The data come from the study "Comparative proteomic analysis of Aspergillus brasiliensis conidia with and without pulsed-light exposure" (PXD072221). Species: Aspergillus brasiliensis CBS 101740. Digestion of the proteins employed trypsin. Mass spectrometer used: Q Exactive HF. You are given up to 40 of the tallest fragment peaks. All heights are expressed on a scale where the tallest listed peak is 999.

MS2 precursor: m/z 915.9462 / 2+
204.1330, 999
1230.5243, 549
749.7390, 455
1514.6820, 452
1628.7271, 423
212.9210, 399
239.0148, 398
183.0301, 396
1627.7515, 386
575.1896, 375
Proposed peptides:
#1 VNSEGEVRDEDGNLIGK (prob. 0.60)
Fragment ions:
204.1330, 999 (y2)
1230.5243, 549 (b11)
749.7390, 455 (unknown)
1514.6820, 452 (b14)
1628.7271, 423 (unknown)
212.9210, 399 (unknown)
239.0148, 398 (unknown)
183.0301, 396 (unknown)
1627.7515, 386 (b15)
575.1896, 375 (unknown)